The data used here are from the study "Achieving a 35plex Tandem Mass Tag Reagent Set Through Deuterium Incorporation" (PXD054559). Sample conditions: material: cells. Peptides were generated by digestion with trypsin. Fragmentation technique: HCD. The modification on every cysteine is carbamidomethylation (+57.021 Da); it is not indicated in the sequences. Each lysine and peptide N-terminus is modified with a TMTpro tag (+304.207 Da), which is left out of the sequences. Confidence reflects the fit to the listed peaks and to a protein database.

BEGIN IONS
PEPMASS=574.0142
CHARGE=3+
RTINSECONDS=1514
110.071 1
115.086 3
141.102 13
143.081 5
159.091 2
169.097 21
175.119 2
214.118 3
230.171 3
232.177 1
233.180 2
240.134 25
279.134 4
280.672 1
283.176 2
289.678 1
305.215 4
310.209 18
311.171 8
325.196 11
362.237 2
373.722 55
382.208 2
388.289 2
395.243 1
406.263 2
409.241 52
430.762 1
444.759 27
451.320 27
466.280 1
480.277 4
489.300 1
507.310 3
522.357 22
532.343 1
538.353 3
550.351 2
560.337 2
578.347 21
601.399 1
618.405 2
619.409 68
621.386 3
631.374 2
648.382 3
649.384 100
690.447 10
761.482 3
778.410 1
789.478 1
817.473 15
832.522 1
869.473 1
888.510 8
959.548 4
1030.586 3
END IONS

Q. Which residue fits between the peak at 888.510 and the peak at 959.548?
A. Spacing 71.038 -> alanine (A), residue mass 71.037.

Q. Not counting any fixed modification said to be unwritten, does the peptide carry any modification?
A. No modification to report.

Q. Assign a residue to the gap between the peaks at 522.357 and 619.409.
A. A gap of 97.052 fits proline (P), residue mass 97.053.

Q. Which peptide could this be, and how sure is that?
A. TTAAPAAAAAPAK 0.99

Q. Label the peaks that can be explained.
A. 451.320 -> y1+; 522.357 -> y2+; 619.409 -> y3+; 310.209 -> y3++; 690.447 -> y4+; 761.482 -> y5+; 832.522 -> y6+; 406.263 -> b1+; 507.310 -> b2+; 578.347 -> b3+; 649.384 -> b4+; 817.473 -> b6+; 888.510 -> b7+; 959.548 -> b8+; 1030.586 -> b9+; 601.399 -> y3-H2O+; 489.300 -> b2-H2O+; 560.337 -> b3-H2O+; 631.374 -> b4-H2O+; 550.351 -> a3+; 621.386 -> a4+; 789.478 -> a6+; 115.086 -> int(AA-CO); 141.102 -> int(AP-CO); 143.081 -> int(AA); 169.097 -> int(AP); 214.118 -> int(AAA); 240.134 -> int(AAP); 311.171 -> int(AAPA); 382.208 -> int(PAAAA); 305.215 -> cleaved tag

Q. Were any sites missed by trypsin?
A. Count: 0.

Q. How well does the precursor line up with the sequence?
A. From the calculated m/z, 574.0131, an error of +1.8 ppm follows.

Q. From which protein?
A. Putative ribosomal protein uL10-like (RPLP0P6, Q8NHW5), residues 285 to 297; number of other genes with the same peptide: 1.